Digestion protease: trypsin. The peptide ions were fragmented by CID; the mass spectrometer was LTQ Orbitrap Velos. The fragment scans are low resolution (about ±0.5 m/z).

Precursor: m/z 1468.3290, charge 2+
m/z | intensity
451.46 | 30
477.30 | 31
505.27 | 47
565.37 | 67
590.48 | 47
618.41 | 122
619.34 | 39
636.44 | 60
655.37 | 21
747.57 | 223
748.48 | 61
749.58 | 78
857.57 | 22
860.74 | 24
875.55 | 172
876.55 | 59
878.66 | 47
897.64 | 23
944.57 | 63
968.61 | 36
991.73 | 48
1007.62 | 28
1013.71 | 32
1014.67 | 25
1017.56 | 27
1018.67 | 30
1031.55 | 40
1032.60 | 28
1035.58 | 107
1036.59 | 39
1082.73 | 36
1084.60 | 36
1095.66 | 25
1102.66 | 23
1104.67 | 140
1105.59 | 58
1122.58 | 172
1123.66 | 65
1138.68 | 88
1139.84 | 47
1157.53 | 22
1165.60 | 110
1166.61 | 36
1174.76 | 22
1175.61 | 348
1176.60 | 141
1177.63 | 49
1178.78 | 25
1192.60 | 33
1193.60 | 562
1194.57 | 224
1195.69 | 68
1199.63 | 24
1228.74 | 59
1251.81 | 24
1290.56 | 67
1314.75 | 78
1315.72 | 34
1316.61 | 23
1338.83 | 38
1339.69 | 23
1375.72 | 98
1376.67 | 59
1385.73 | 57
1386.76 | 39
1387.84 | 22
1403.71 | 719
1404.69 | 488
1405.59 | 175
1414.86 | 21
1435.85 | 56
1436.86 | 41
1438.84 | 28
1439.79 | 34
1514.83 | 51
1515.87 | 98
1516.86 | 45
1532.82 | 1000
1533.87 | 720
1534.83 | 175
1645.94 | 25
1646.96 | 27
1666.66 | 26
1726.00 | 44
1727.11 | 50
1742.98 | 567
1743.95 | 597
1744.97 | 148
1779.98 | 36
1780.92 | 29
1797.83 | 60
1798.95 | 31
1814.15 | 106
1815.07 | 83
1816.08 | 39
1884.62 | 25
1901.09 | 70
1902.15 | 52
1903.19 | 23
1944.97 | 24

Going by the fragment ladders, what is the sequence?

The neutral mass of the precursor (m/z 1468.3290, 2+) is 2934.643 Da.

y ladder (C-terminus first), start = water + proton (19.018):
y1 451.46: +432.44 = K(+304.21)
y2 565.37: +113.91 = N
y3 636.44: +71.07 = A
y4 749.58: +113.14 = L/I
y5 878.66: +129.08 = E
y6 991.73: +113.07 = L/I
y7 1138.68: +146.95 = F
y8 1251.81: +113.13 = L/I
y9 1338.83: +87.02 = S
y10 1435.85: +97.02 = P
y11 1532.82: +96.97 = P
y12 1645.94: +113.12 = L/I
y13 1742.98: +97.04 = P
y14 1814.15: +71.17 = A
y15 1901.09: +86.94 = S
Taking the last y ion from MH+ leaves 1034.56 = a gap, left open

b series, read from the N-terminus, beginning at a proton (1.007):
b2 505.27: +504.26 = a gap, perhaps A + E, or L/I + S, or T + V, after taking off the terminal +304.21
b3 618.41: +113.14 = L/I
b4 747.57: +129.16 = E
b5 875.55: +127.98 = Q
b6 1035.58: +160.03 = C(+57.02)
b7 1122.58: +87.00 = S
b8 1193.60: +71.02 = A
b10 1403.71: +210.11 = a gap, perhaps L/I + P
b? 1944.97: +541.26 = a gap, left open

From these steps alone: {504.26}LEQC(+57.02)SAPLPPSLFLELANK(+304.21). Leu and Ile weigh the same, so both are written L.

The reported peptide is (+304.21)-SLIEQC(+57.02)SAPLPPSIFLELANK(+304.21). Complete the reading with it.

(+304.21)-SL weighs 504.321, for the gap of 504.26.
Peptide mass: 2934.635 Da (calculated).

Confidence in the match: 99%
Fragment ions: 451.46 y1+ | 477.30 a2+ | 505.27 b2+ | 565.37 y2+ | 590.48 a3+ | 618.41 b3+ | 636.44 y3+ | 747.57 b4+ | 748.48 b4+ isotope | 749.58 y4+ | 857.57 b5-H2O+ | 875.55 b5+ | 876.55 b5+ isotope | 878.66 y5+ | 991.73 y6+ | 1007.62 a6+ | 1017.56 b6-H2O+ | 1018.67 b6-NH3+ | 1035.58 b6+ | 1036.59 b6+ isotope | 1104.67 b7-H2O+ | 1122.58 b7+ | 1123.66 b7+ isotope | 1138.68 y7+ | 1139.84 y7+ isotope | 1165.60 a8+ | 1175.61 b8-H2O+ | 1193.60 b8+ | 1194.57 b8+ isotope | 1251.81 y8+ | 1338.83 y9+ | 1339.69 y9+ isotope | 1375.72 a10+ | 1385.73 b10-H2O+ | 1403.71 b10+ | 1404.69 b10+ isotope | 1435.85 y10+ | 1436.86 y10+ isotope | 1514.83 y11-H2O+ | 1515.87 y11-NH3+ | 1516.86 y11-NH3+ isotope | 1532.82 y11+ | 1533.87 y11+ isotope | 1645.94 y12+ | 1646.96 y12+ isotope | 1726.00 y13-NH3+ | 1727.11 y13-NH3+ isotope | 1742.98 y13+ | 1743.95 y13+ isotope | 1779.98 b14-H2O+ | 1814.15 y14+ | 1815.07 y14+ isotope | 1901.09 y15+ | 1902.15 y15+ isotope | 1944.97 b15+